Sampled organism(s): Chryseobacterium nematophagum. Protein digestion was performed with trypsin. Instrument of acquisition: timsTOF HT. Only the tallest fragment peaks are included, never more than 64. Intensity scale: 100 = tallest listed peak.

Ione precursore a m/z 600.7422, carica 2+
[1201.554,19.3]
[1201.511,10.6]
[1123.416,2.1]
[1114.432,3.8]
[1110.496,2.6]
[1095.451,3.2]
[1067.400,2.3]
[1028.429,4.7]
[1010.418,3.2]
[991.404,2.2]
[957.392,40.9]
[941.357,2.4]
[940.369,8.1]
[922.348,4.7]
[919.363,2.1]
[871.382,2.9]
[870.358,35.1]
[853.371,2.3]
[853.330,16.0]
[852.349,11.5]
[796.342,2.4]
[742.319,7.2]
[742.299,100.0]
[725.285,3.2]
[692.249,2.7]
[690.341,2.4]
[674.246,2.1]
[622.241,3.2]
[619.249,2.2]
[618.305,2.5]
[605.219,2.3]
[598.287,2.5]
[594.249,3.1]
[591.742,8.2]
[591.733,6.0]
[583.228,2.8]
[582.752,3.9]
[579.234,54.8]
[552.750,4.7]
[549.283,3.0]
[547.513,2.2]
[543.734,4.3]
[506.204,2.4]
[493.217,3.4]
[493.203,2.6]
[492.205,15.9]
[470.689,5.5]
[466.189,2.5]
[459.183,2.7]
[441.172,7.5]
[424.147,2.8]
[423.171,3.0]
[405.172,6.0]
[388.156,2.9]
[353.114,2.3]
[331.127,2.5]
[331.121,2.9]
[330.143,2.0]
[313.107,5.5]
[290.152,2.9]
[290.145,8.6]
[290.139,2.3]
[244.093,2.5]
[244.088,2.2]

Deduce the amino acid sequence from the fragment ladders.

Converting the precursor at m/z 600.7422 (2+) to neutral mass gives 1199.470 Da.

For the y series, read from the C-terminus and start from water plus a proton (19.018):
y2 290.145: +271.127 = possibly D + R
y3 405.172: +115.027 = D
y4 492.205: +87.033 = S
y5 579.234: +87.029 = S
y6 742.299: +163.065 = Y
y7 870.358: +128.059 = Q
y8 957.392: +87.034 = S
y9 1028.429: +71.037 = A
What is left from the last y ion to MH+: 172.05 = possibly D + G

Reading from the N-terminal end, the b series starts at a proton (1.007):
b? 244.093: +243.086 = possibly D + Q, or E + N, or G + W
b? 331.127: +87.034 = S
b? 459.183: +128.056 = Q
b? 622.241: +163.058 = Y

Reading, N- to C-terminus: [172.05]ASQYSSD[271.127] (unresolved stretches are given as masses).

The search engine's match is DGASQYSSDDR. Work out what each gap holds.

172.05 = DG (calculated 172.048)
271.127 = DR (calculated 271.128)
Peptide mass: 1199.469 Da (calculated).

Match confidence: 99%
Interpreted peaks:
742.299 y6
579.234 y5
957.392 y8
870.358 y7
853.330 y7-NH3
492.205 y4
852.349 y7-H2O
290.145 y2
940.369 y8-NH3
441.172 b5-H2O
591.733 prec-H2O(2+)
405.172 y3
470.689 y8-NH3(2+)
1028.429 y9
622.241 b6
1010.418 y9-H2O
594.249 a6
692.249 b7-NH3
459.183 b5
244.093 b3
331.127 b4
506.204 y9-NH3(2+)
605.219 b6-NH3